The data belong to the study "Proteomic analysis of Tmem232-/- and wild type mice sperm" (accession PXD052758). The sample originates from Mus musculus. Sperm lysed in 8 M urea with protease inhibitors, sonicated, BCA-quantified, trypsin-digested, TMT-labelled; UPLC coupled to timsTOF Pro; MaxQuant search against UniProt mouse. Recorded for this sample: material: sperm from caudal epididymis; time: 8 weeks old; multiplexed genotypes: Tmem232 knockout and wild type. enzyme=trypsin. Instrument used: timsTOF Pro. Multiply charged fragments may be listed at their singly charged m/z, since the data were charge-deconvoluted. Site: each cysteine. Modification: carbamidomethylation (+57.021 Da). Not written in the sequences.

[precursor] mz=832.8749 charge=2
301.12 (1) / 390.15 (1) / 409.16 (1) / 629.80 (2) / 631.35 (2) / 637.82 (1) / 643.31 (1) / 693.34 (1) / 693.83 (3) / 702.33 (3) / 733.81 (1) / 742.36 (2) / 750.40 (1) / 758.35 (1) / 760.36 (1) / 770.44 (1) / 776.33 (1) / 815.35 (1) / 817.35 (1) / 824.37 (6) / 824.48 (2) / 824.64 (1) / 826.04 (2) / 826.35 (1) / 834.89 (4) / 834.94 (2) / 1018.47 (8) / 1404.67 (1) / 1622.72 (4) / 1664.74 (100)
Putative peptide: TCEQKEEEEEVVR
Confidence: highly likely
Mods: only the fixed ones; Elemental formula: C66H109N19O29S; Theoretical neutral mass: 1663.7359 Da; Error: -0.4 ppm; Explained intensity: 14%; Cleavages seen: 4 of 12; Protein match: Apolipoprotein B receptor (Apobr, Q8VBT6); Protein positions: 166-178; Taxon: Mus musculus; Neutral mass: 1663.735 Da
Interpreted peaks:
631.35,y5+
637.82,y10++
693.83,y11-NH3++
776.33,b6+
824.37,prec-NH3++
1018.47,y8+